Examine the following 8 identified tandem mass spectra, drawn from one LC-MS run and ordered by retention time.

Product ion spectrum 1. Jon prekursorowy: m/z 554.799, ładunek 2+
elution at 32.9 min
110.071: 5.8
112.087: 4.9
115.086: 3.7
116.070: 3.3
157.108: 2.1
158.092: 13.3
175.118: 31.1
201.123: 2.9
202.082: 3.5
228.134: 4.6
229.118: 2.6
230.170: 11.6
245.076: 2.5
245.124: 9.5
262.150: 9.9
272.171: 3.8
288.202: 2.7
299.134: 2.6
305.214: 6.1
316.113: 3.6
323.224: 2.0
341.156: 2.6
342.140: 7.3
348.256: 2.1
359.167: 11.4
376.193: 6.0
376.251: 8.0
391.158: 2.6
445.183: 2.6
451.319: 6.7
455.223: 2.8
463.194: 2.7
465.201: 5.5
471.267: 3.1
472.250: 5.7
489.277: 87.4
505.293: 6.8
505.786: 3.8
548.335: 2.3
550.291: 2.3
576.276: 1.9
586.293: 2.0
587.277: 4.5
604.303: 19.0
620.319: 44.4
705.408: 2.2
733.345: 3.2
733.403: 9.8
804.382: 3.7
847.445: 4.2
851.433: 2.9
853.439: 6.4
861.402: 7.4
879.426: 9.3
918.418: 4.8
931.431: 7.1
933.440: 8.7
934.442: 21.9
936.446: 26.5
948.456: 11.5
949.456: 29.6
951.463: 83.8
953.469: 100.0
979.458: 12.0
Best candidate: [TMTpro]-AEDLNSR
Chance of being right: 99%
Alternatives: none
Ion assignments: 112.087 is immonium R-NH3; 157.108 is y1-H2O; 158.092 is y1-NH3; 175.118 is y1; 245.124 is y2-NH3; 262.150 is y2; 305.214 is intact tag; 348.256 is a1; 359.167 is y3-NH3; 376.193 is y3; 376.251 is b1; 471.267 is y4-H2O; 472.250 is y4-NH3; 489.277 is y4; 505.293 is b2; 586.293 is y5-H2O; 587.277 is y5-NH3; 604.303 is y5; 620.319 is b3; 705.408 is a4; 733.345 is y6; 733.403 is b4; 847.445 is b5

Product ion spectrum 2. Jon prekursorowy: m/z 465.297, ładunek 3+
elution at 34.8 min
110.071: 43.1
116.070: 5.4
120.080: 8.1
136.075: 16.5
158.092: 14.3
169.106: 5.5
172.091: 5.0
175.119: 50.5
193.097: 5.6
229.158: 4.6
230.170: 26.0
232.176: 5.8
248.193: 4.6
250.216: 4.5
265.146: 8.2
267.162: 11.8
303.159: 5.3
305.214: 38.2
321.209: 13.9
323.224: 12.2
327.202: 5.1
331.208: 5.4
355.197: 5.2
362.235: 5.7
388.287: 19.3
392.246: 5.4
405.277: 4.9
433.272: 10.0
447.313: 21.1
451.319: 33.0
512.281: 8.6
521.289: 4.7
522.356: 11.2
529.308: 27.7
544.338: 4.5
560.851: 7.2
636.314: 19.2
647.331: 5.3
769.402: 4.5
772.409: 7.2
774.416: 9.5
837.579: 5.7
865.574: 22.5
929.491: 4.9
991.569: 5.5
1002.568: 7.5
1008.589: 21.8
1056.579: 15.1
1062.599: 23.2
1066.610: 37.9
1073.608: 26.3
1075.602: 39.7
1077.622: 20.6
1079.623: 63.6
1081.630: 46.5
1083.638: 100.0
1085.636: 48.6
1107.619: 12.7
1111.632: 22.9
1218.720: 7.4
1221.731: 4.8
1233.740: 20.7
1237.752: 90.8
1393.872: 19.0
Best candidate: [TMTpro]-QK[TMTpro]PTGVR
Chance of being right: 90%
Alternatives: none
Ion assignments: 158.092 is y1-NH3; 175.119 is y1; 305.214 is intact tag; 321.209 is y6+++; 331.208 is y3; 405.277 is a1; 433.272 is b1; 512.281 is y5-NH3; 529.308 is y5; 560.851 is b5++; 837.579 is a2; 865.574 is b2; 1393.872 is precursor

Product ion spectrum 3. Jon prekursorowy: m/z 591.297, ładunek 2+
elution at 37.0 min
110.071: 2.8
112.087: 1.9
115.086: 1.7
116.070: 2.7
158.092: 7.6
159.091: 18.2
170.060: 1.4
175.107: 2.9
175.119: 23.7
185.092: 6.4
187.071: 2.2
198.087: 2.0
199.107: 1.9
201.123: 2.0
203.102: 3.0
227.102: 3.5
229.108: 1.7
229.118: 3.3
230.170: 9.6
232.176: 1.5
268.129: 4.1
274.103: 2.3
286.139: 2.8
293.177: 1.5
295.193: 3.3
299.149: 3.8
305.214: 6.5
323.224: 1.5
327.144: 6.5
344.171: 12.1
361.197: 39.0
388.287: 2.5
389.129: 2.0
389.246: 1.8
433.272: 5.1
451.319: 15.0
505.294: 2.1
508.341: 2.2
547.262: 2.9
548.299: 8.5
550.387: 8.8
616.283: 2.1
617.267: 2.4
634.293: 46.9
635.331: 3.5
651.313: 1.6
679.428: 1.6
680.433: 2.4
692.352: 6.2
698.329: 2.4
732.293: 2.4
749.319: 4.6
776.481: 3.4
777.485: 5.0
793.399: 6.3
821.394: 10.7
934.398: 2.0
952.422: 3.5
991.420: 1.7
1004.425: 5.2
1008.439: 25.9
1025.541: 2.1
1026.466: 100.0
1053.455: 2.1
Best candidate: [TMTpro]-QDSGEWR
Chance of being right: 99%
Alternatives: none
Ion assignments: 112.087 is immonium R-NH3; 158.092 is y1-NH3; 159.091 is immonium W; 175.119 is y1; 187.071 is int(GE); 274.103 is int(SGE); 305.214 is intact tag; 344.171 is y2-NH3; 361.197 is y2; 389.129 is int(DSGE); 433.272 is b1; 547.262 is y4; 548.299 is b2; 616.283 is y5-H2O; 617.267 is y5-NH3; 634.293 is y5; 635.331 is b3; 692.352 is b4; 732.293 is y6-NH3; 749.319 is y6; 793.399 is a5; 821.394 is b5

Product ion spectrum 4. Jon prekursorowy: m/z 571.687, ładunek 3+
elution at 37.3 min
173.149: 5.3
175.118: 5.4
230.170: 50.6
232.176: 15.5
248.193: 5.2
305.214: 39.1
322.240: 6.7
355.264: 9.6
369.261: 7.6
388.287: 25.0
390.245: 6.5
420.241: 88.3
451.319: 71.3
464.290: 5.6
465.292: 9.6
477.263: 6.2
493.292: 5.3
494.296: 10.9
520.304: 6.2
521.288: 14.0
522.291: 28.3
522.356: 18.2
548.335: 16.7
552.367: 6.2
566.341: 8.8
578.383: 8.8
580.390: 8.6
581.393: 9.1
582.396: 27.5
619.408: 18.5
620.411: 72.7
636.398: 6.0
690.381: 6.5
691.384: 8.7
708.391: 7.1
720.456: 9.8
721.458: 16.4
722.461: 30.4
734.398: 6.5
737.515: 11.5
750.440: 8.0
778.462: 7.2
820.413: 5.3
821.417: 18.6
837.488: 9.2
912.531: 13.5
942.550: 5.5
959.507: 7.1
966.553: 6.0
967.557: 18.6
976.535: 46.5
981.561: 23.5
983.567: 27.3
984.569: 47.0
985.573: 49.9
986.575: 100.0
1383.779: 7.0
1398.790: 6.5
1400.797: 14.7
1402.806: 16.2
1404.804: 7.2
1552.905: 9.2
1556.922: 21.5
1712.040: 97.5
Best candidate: [TMTpro]-K[TMTpro]PENNAK[TMTpro]
Chance of being right: 90%
Alternatives: none
Ion assignments: 305.214 is intact tag; 369.261 is b1++; 451.319 is y1; 522.356 is y2; 636.398 is y3; 737.515 is b1; 750.440 is y4; 959.507 is y6-NH3; 976.535 is y6

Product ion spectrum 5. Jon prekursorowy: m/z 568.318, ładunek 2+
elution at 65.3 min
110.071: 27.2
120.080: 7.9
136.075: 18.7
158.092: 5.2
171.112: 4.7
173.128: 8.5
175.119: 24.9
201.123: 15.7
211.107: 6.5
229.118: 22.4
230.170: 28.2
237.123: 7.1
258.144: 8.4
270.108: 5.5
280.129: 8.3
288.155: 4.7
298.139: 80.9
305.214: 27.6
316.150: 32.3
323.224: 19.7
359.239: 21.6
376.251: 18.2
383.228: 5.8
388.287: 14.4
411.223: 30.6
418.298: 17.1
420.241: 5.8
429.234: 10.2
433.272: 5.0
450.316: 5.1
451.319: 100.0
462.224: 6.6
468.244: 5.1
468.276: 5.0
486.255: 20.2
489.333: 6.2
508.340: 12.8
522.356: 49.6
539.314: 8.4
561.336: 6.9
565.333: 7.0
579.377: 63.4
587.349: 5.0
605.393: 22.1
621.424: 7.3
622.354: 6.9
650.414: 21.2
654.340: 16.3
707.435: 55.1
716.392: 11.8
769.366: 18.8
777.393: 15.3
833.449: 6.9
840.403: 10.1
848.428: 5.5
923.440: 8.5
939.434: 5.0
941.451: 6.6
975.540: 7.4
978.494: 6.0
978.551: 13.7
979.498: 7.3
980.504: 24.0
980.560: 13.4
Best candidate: [TMTpro]-DELDALR
Chance of being right: 90%
Alternatives: none
Ion assignments: 158.092 is y1-NH3; 175.119 is y1; 305.214 is intact tag; 359.239 is y3; 420.241 is b1; 587.349 is y5; 716.392 is y6; 777.393 is b4; 848.428 is b5

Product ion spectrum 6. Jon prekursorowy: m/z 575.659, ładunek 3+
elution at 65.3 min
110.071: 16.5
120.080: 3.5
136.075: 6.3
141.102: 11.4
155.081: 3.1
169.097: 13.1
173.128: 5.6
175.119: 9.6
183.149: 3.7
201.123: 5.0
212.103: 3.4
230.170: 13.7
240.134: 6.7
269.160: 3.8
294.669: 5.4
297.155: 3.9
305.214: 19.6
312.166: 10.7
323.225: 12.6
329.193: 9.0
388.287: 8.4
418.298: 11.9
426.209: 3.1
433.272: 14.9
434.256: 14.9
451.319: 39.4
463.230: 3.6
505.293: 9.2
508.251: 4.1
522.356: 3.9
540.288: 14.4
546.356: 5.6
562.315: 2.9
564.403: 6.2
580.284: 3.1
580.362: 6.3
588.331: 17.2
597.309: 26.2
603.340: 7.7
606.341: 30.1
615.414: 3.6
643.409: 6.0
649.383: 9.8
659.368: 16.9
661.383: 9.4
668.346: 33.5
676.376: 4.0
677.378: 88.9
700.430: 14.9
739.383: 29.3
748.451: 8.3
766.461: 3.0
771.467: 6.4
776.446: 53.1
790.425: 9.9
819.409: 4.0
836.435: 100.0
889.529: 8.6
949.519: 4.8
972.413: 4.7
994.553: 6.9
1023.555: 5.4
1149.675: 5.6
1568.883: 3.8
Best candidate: [TMTpro]-EATAVLPAAGPNPGR
Chance of being right: 99%
Alternatives: none
Ion assignments: 141.102 is int(PA-CO); 155.081 is int(GP); 169.097 is int(PA); 175.119 is y1; 212.103 is int(PN); 240.134 is int(PAA); 297.155 is int(PAAG); 305.214 is intact tag; 312.166 is y3-NH3; 329.193 is y3; 426.209 is y4-NH3; 434.256 is b1; 505.293 is b2; 508.251 is int(PAAGPN); 540.288 is y5; 580.284 is y6-NH3; 588.331 is b3-H2O; 597.309 is y6; 606.341 is b3; 649.383 is a4; 659.368 is b4-H2O; 668.346 is y7; 677.378 is b4; 739.383 is y8; 748.451 is a5; 776.446 is b5; 819.409 is y9-NH3; 836.435 is y9; 889.529 is b6; 949.519 is y10

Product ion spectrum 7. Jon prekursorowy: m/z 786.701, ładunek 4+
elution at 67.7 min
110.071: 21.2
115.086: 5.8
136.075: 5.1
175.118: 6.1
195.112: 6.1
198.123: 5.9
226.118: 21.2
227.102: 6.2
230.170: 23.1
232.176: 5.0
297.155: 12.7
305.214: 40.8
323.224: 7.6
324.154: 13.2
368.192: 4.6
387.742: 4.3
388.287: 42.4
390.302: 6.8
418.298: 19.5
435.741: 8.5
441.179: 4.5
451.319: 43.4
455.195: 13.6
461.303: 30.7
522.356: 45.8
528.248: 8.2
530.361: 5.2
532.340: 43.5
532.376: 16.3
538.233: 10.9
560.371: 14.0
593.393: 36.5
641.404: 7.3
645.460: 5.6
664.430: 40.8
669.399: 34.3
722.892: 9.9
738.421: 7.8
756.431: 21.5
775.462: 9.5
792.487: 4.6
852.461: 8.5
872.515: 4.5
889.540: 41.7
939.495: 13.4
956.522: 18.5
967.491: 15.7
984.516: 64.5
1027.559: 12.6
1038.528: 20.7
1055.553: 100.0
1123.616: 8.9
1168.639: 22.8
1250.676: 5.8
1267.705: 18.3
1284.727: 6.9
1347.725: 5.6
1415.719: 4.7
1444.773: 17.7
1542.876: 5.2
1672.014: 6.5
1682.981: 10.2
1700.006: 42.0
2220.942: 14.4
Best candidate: [TMTpro]-INHSNNAIVK[TMTpro]PPEMTPQAAAK[TMTpro]
Chance of being right: 99%
Alternatives: none
Ion assignments: 110.071 is immonium H; 195.112 is int(PP); 198.123 is int(PQ-CO); 226.118 is int(PQ); 227.102 is int(PE); 297.155 is int(PQA); 305.214 is intact tag; 324.154 is int(PPE); 368.192 is int(PQAA); 390.302 is a1; 418.298 is b1; 435.741 is b5++; 451.319 is y1; 455.195 is int(PPEM); 522.356 is y2; 530.361 is int(K[TMTpro]P); 532.340 is b2; 532.376 is int(VK[TMTpro]); 593.393 is y3; 641.404 is a3; 645.460 is int(IVK[TMTpro]); 664.430 is y4; 669.399 is b3; 722.892 is y11++; 738.421 is b4-H2O; 756.431 is b4; 775.462 is y5-NH3; 792.487 is y5; 852.461 is b5-H2O; 872.515 is y6-NH3; 889.540 is y6; 956.522 is a6; 967.491 is b6-NH3; 984.516 is b6; 1027.559 is a7; 1038.528 is b7-NH3; 1055.553 is b7; 1168.639 is b8; 1250.676 is y9; 1267.705 is b9; 1347.725 is y10; 1444.773 is y11; 1672.014 is a10; 1682.981 is b10-NH3; 1700.006 is b10

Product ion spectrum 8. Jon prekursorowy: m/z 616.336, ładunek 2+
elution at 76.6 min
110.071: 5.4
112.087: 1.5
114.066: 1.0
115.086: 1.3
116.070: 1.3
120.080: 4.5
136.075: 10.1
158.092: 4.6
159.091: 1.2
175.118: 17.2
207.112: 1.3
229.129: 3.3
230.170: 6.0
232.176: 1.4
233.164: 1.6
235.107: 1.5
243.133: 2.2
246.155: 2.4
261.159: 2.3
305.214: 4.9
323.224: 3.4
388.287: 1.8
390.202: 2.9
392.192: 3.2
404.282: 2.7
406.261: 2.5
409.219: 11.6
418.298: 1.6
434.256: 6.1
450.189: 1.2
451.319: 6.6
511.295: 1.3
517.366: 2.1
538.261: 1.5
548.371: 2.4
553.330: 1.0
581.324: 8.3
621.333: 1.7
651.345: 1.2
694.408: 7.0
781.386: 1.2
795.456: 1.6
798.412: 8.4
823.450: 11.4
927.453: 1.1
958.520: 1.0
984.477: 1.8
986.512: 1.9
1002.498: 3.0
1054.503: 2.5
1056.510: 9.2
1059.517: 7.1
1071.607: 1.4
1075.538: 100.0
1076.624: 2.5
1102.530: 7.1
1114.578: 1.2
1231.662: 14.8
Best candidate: [TMTpro]-EFLEYAR
Chance of being right: 99%
Alternatives: none
Ion assignments: 112.087 is immonium R-NH3; 120.080 is immonium F; 136.075 is immonium Y; 158.092 is y1-NH3; 175.118 is y1; 229.129 is y2-NH3; 246.155 is y2; 305.214 is intact tag; 390.202 is int(FLE); 392.192 is y3-NH3; 406.261 is a1; 409.219 is y3; 434.256 is b1; 538.261 is y4; 553.330 is a2; 581.324 is b2; 651.345 is y5; 694.408 is b3; 781.386 is y6-NH3; 795.456 is a4; 798.412 is y6; 823.450 is b4; 958.520 is a5; 986.512 is b5; 1231.662 is precursor

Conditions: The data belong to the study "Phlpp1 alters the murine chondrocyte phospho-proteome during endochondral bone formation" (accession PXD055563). The sample comes from Mus musculus. Experimental condition: material: chondrocytes; extract: total protein (unenriched); fraction: 12. Protease used: trypsin. Spectrometer: Orbitrap Fusion Lumos.